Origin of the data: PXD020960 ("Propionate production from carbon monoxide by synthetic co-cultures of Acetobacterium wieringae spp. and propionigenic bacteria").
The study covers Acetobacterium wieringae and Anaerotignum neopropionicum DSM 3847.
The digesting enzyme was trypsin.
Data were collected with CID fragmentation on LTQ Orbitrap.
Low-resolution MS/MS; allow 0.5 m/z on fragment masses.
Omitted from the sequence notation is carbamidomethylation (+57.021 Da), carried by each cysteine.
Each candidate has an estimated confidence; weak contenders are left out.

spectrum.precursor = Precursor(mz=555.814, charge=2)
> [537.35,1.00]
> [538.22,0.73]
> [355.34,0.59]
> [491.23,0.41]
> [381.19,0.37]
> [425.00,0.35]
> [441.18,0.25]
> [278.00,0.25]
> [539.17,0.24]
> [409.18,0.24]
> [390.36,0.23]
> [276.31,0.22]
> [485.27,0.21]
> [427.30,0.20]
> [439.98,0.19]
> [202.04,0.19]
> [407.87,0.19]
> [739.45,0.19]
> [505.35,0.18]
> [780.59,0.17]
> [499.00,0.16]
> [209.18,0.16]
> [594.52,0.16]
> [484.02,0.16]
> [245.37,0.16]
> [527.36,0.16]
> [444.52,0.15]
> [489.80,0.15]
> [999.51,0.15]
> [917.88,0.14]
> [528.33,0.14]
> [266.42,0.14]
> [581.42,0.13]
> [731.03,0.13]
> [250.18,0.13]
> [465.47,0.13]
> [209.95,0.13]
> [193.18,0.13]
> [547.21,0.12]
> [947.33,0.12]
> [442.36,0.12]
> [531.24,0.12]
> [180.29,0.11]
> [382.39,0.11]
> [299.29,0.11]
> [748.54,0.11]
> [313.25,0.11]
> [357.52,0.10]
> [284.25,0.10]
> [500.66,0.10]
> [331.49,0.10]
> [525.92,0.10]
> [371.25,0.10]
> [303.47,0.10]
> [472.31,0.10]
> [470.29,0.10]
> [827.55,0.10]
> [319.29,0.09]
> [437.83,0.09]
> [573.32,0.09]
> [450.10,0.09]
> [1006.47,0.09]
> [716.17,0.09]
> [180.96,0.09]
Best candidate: NYFIELLAK - high, 95%
PTMs: none | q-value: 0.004 | Precursor neutral mass: 1109.613 Da
Matched peaks: y5 573.32, b2 278.00, b3 425.00, y3-H2O 313.25, b8-NH3 947.33, a2 250.18